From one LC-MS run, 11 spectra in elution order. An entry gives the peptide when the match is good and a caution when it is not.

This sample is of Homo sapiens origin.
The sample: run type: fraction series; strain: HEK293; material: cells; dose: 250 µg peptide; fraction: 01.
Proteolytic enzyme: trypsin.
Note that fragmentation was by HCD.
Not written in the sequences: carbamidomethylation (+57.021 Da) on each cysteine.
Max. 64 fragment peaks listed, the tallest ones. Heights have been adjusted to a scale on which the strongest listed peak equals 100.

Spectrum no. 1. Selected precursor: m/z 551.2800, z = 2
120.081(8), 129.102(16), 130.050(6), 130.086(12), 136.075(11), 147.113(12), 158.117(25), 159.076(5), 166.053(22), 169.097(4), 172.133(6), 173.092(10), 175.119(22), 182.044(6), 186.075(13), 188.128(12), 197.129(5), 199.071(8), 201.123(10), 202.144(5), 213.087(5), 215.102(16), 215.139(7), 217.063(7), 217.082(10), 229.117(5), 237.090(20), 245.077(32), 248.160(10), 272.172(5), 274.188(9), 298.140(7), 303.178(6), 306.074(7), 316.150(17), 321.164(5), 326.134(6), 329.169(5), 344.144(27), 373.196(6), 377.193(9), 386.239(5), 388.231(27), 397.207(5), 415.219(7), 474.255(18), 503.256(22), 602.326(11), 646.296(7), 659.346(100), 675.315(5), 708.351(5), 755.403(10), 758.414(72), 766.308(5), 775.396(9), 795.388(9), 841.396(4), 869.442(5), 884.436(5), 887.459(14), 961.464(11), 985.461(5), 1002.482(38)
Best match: VN[+0.9840]EVGVDVNR
Posterior probability: 0.99
Organism: Homo sapiens
Measured neutral mass: 1100.545 Da
Residues the ladder does not order: V8-N9
What each peak is:
- y1, 175.119
- internal-EV-CO, 201.123
- b2, 215.102
- internal-N[+0.9840]E-CO, 217.082
- internal-EV, 229.117
- internal-N[+0.9840]E, 245.077
- a3, 316.150
- b3-H2O, 326.134
- b3, 344.144
- y3, 388.231
- y4, 503.256
- y5, 602.326
- y6, 659.346
- y7, 758.414
- b8-H2O, 795.388
- y8-H2O, 869.442
- y8, 887.459
- y9-NH3, 985.461
- y9, 1002.482

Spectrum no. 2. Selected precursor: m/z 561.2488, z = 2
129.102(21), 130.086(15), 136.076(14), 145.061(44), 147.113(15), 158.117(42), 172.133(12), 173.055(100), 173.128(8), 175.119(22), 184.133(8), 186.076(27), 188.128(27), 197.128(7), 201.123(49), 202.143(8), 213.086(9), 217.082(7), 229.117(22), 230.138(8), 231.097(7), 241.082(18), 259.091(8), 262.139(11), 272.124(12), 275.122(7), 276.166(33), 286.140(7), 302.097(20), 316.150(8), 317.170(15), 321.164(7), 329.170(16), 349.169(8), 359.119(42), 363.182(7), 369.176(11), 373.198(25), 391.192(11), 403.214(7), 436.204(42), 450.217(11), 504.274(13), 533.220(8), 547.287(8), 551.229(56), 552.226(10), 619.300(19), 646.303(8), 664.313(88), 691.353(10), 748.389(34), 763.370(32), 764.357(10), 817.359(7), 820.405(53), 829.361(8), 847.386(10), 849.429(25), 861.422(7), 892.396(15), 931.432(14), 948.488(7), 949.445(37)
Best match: [+43.0058]-EEGVIDSSDK
Posterior probability: 0.99
Organism: Homo sapiens
Measured neutral mass: 1120.483 Da
Residues the ladder does not order: none
What each peak is:
- y1-H2O, 129.102
- y1-NH3, 130.086
- a1, 145.061
- y1, 147.113
- b1, 173.055
- internal-ID-CO, 201.123
- internal-ID, 229.117
- y2, 262.139
- internal-EGV, 286.140
- b2, 302.097
- internal-IDS, 316.150
- y3, 349.169
- b3, 359.119
- y4, 436.204
- y5-H2O, 533.220
- y5, 551.229
- y6-H2O, 646.303
- y6, 664.313
- y8, 820.405
- y9-H2O, 931.432
- y9, 949.445

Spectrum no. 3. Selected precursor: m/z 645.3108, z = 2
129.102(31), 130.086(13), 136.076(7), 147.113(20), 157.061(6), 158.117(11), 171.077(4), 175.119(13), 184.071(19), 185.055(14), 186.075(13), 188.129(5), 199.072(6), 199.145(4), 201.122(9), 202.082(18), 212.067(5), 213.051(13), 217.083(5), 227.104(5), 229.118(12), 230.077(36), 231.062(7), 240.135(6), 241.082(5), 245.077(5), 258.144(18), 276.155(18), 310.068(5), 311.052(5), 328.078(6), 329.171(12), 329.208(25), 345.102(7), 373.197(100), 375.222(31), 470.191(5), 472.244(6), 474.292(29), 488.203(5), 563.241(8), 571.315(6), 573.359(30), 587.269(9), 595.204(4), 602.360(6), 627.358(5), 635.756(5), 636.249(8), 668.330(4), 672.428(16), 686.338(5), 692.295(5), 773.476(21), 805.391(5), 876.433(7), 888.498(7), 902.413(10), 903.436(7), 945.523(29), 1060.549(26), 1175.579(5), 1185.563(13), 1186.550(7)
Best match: NDDGDTVVVVEK
Posterior probability: 0.99
Organism: Homo sapiens
Measured neutral mass: 1288.607 Da
Residues the ladder does not order: none
What each peak is:
- y1-H2O, 129.102
- y1-NH3, 130.086
- y1, 147.113
- internal-DT-H2O, 199.072
- internal-VV, 199.145
- internal-TV, 201.122
- a2, 202.082
- b2-H2O, 212.067
- b2-NH3, 213.051
- internal-DT, 217.083
- internal-VE, 229.118
- b2, 230.077
- internal-DD, 231.062
- y2-H2O, 258.144
- y2, 276.155
- b3-NH3, 328.078
- b3, 345.102
- y3, 375.222
- y4, 474.292
- y5, 573.359
- y6, 672.428
- y7, 773.476
- y8, 888.498
- y9, 945.523
- y10, 1060.549
- y11, 1175.579

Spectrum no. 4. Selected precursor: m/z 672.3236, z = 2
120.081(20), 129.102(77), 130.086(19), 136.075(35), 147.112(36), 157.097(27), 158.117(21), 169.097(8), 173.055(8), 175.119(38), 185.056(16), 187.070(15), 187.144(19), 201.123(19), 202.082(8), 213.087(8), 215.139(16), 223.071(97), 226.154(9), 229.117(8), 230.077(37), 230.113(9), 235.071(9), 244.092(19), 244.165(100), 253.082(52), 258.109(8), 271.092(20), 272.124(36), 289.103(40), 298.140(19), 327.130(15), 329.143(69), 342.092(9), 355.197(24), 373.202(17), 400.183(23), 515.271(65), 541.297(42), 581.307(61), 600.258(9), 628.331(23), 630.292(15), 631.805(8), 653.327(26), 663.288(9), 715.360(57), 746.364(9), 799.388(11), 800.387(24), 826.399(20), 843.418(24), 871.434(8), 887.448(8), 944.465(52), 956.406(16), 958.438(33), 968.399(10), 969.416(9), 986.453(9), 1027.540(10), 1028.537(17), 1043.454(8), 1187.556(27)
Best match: [+43.0058]-IDGATQSSPAEPK
Posterior probability: 0.99
Organism: Homo sapiens
Measured neutral mass: 1342.633 Da
Residues the ladder does not order: P9-E11
What each peak is:
- a1, 129.102
- y1-NH3, 130.086
- y1, 147.112
- b1, 157.097
- internal-PA, 169.097
- internal-DG, 173.055
- y2-H2O, 226.154
- internal-TQ, 230.113
- internal-DGA, 244.092
- y2, 244.165
- b2, 272.124
- internal-PAE, 298.140
- b3, 329.143
- y3-H2O, 355.197
- b4, 400.183
- y5, 541.297
- y6, 628.331
- y7, 715.360
- y8-NH3, 826.399
- y8, 843.418
- y9, 944.465
- y12, 1187.556

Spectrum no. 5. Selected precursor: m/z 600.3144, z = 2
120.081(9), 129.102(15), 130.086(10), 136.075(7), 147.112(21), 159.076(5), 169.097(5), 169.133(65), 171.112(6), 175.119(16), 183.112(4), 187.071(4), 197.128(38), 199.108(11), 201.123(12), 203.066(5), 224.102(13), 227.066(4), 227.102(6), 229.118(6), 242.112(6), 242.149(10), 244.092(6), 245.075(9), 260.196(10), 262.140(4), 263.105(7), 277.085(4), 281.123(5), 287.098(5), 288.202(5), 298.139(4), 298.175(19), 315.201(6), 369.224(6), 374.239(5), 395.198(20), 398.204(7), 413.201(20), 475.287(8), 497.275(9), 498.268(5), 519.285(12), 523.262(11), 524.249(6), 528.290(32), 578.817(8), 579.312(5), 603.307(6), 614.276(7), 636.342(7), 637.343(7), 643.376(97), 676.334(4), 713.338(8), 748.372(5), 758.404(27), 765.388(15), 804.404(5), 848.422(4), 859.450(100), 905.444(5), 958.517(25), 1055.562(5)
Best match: [+43.0058]-TPVTDPATGAVK
Posterior probability: 0.99
Organism: Homo sapiens
Measured neutral mass: 1198.614 Da
Residues the ladder does not order: P6-A7, G9-V11
What each peak is:
- y1-H2O, 129.102
- y1-NH3, 130.086
- y1, 147.112
- internal-TG, 159.076
- internal-PA, 169.097
- internal-PV-CO, 169.133
- internal-AV, 171.112
- internal-VT-H2O, 183.112
- internal-PV, 197.128
- internal-VT, 201.123
- b2-H2O, 224.102
- b2, 242.112
- internal-PVT, 298.175
- y4, 374.239
- internal-PATGA, 398.204
- internal-PVTD, 413.201
- y5, 475.287
- y11-H2O++, 519.285
- y11++, 528.290
- y7, 643.376
- y8, 758.404
- y9, 859.450
- y10, 958.517
- y11, 1055.562

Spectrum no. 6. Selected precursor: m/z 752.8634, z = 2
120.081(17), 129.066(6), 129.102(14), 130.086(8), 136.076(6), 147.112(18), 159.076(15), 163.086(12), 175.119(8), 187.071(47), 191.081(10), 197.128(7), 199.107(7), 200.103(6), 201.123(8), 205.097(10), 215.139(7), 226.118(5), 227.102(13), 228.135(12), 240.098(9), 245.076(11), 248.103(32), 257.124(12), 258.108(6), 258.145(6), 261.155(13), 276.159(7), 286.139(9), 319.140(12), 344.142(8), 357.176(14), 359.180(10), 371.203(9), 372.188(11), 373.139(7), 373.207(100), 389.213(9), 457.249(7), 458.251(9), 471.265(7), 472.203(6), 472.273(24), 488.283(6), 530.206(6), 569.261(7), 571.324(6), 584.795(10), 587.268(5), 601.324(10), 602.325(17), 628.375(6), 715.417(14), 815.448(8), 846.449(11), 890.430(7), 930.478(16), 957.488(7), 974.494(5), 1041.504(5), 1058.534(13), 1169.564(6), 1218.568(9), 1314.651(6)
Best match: [+43.0058]-FGAQQDTIEVPEK
Posterior probability: 0.99
Organism: Homo sapiens
Measured neutral mass: 1503.712 Da
Residues the ladder does not order: T7-I8
What each peak is:
- imm F, 120.081
- internal-GA, 129.066
- y1-H2O, 129.102
- y1-NH3, 130.086
- y1, 147.112
- a1, 163.086
- b1, 191.081
- internal-VP, 197.128
- internal-PE-CO, 199.107
- internal-AQ, 200.103
- internal-TI, 215.139
- internal-PE, 227.102
- b2, 248.103
- internal-QQ, 257.124
- y2-H2O, 258.145
- y2, 276.159
- b3, 319.140
- y3, 373.207
- y4, 472.273
- y10-H2O++, 584.795
- y5, 601.324
- y7, 815.448
- y8, 930.478
- y9-NH3, 1041.504
- y9, 1058.534
- y10-NH3, 1169.564
- y12, 1314.651

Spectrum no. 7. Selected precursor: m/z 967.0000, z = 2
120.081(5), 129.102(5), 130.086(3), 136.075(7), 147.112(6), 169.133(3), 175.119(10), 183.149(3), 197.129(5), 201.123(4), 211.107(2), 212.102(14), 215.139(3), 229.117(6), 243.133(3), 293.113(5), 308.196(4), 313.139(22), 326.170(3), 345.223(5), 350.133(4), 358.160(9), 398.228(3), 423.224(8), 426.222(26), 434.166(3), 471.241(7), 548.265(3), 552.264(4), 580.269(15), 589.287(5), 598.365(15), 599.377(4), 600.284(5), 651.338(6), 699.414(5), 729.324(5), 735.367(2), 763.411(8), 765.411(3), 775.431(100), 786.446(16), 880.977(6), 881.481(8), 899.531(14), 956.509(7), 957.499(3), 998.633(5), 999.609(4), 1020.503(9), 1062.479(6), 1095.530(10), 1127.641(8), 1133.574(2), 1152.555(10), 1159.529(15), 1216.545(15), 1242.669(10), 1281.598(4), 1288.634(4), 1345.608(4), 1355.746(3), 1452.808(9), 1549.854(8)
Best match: [+43.0058]-EPNPPIDEVISTPGVVAR
Posterior probability: 0.99
Organism: Homo sapiens
Measured neutral mass: 1931.985 Da
Residues the ladder does not order: P2-N3, E8-V9, P13-V15, V16-A17
What each peak is:
- y1, 175.119
- internal-PPI, 308.196
- internal-PID, 326.170
- y3, 345.223
- internal-IDE, 358.160
- internal-PPID, 423.224
- internal-PPIDE, 552.264
- y6, 598.365
- internal-PPIDEV, 651.338
- y7, 699.414
- y15++, 775.431
- y8, 786.446
- y17++, 880.977
- y17++ M+1, 881.481
- y9, 899.531
- y11, 1127.641
- y12, 1242.669
- y13, 1355.746
- y14, 1452.808
- y15, 1549.854

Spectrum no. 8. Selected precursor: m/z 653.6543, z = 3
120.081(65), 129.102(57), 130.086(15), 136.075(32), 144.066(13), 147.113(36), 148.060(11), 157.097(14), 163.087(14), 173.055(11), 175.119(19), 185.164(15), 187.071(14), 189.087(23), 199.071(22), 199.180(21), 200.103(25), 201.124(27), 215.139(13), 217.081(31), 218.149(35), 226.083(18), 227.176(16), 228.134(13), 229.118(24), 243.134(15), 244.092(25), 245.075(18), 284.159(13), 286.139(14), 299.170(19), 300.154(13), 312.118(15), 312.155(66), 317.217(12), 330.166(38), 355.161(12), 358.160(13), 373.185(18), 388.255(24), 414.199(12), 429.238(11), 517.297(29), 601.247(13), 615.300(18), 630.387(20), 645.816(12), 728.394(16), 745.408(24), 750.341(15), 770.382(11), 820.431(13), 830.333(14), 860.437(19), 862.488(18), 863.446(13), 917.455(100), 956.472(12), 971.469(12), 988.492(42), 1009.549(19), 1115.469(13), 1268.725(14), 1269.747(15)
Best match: DTLVQ[+0.9840]GLNEAGDDLEAVAK
Posterior probability: 0.95
Organism: Homo sapiens
Measured neutral mass: 1957.941 Da
Residues the ladder does not order: D1-T2, Q5-G6, L7-E9
What each peak is:
- y1-H2O, 129.102
- y1-NH3, 130.086
- y1, 147.113
- internal-GD, 173.055
- internal-Q[+0.9840]G, 187.071
- a2, 189.087
- b2-H2O, 199.071
- y2-NH3, 201.124
- internal-TL, 215.139
- b2, 217.081
- y2, 218.149
- internal-NE-H2O, 226.083
- internal-LN, 228.134
- internal-VQ[+0.9840], 229.118
- internal-LE, 243.134
- internal-NE, 244.092
- internal-VQ[+0.9840]G, 286.139
- internal-Q[+0.9840]GL, 300.154
- b3-H2O, 312.155
- y3, 317.217
- b3, 330.166
- internal-DLE, 358.160
- y4, 388.255
- internal-Q[+0.9840]GLN, 414.199
- b4, 429.238
- y5, 517.297
- b6, 615.300
- y6, 630.387
- y7, 745.408
- y8, 860.437
- y9, 917.455
- b9, 971.469
- y10, 988.492

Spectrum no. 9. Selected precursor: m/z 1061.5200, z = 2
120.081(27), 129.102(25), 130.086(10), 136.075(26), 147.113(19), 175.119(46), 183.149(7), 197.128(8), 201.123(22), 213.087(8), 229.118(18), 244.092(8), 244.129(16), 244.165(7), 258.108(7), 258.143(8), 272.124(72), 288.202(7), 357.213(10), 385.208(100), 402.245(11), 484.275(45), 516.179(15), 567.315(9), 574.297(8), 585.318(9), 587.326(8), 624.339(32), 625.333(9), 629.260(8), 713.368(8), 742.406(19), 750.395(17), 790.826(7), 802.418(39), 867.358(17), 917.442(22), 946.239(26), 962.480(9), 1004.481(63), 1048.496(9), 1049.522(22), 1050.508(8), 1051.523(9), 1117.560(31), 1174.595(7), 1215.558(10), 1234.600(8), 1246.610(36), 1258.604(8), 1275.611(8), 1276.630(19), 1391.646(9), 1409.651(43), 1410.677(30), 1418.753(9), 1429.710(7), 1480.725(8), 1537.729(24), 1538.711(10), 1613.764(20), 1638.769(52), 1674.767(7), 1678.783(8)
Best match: [+43.0058]-DLLVTGAYEISDQSGGAGGLR
Posterior probability: 0.99
Organism: Homo sapiens
Measured neutral mass: 2121.025 Da
Residues the ladder does not order: D1-L2, Q13-S14, G15-A17
What each peak is:
- imm Y, 136.075
- y1, 175.119
- internal-VT, 201.123
- internal-DQ, 244.092
- a2, 244.129
- internal-VTG, 258.143
- b2, 272.124
- y2, 288.202
- a3, 357.213
- b3, 385.208
- y4, 402.245
- b4, 484.275
- b5-H2O, 567.315
- b5, 585.318
- y7, 587.326
- b6-H2O, 624.339
- y9, 802.418
- y10, 917.442
- y11, 1004.481
- y12, 1117.560
- y13, 1246.610
- y14-H2O, 1391.646
- y14, 1409.651
- y15, 1480.725
- y16, 1537.729
- y17, 1638.769

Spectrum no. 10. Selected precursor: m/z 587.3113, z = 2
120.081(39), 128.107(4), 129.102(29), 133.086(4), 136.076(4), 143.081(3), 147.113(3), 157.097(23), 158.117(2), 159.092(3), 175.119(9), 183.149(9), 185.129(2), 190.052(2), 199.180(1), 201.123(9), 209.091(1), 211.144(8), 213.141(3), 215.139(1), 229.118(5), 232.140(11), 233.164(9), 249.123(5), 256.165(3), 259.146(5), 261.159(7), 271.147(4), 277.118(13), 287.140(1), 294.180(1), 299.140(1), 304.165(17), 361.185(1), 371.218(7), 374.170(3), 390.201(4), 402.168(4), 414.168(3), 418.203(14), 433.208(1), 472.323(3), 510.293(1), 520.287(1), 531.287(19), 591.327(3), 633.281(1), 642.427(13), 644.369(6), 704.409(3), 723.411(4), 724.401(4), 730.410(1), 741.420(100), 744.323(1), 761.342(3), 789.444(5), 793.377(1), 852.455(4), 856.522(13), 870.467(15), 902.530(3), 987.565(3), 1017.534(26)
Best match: [+43.0058]-IFEPILGEGR
Posterior probability: 0.99
Organism: Homo sapiens
Measured neutral mass: 1172.608 Da
Residues the ladder does not order: none
What each peak is:
- imm F, 120.081
- a1, 129.102
- b1, 157.097
- y1, 175.119
- internal-PI-CO, 183.149
- internal-PI, 211.144
- y2, 232.140
- internal-FE-CO, 249.123
- internal-FE, 277.118
- b2, 304.165
- y3, 361.185
- y7++, 371.218
- internal-FEP, 374.170
- y4, 418.203
- b3, 433.208
- internal-PILGE, 510.293
- y5, 531.287
- y6, 644.369
- y7-H2O, 723.411
- y7-NH3, 724.401
- y7, 741.420
- y8-H2O, 852.455
- y8, 870.467
- y9, 1017.534

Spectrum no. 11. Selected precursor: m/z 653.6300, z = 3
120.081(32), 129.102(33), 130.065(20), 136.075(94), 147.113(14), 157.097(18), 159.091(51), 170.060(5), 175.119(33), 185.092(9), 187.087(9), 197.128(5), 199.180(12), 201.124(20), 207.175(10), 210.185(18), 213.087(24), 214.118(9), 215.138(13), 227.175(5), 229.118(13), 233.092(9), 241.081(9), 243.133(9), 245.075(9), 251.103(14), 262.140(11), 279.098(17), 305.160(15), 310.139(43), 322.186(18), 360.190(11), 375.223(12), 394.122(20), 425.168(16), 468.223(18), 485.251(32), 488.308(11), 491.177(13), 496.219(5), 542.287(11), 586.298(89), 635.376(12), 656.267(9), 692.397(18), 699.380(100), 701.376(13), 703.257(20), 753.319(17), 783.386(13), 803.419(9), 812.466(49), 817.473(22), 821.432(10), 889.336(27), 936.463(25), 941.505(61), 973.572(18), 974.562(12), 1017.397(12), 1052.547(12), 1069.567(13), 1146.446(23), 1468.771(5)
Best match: YDDPPDWQEILTYFR with an M+1 precursor
Posterior probability: 0.80
Other contenders: YDDPPDWQ[+0.9840]EILTYFR, probability 0.10
Organism: Homo sapiens
Measured neutral mass: 1957.868 Da (M+1 peak)
What each peak is (best match):
- imm F, 120.081
- imm Y, 136.075
- imm W, 159.091
- y1, 175.119
- internal-DP-CO, 185.092
- internal-LT-H2O, 197.128
- internal-IL-CO, 199.180
- internal-DP, 213.087
- internal-LT, 215.138
- internal-IL, 227.175
- internal-EI, 243.133
- a2, 251.103
- b2, 279.098
- y2-NH3, 305.160
- internal-DPP, 310.139
- y2, 322.186
- b3, 394.122
- internal-DDPP, 425.168
- y3-NH3, 468.223
- y3, 485.251
- b4, 491.177
- internal-PPDW, 496.219
- y4, 586.298
- internal-PDWQE, 656.267
- y5, 699.380
- b6, 703.257
- internal-PPDWQE, 753.319
- y6, 812.466
- b7, 889.336
- y7, 941.505
- b8, 1017.397
- y8-NH3, 1052.547
- y8, 1069.567
- b9, 1146.446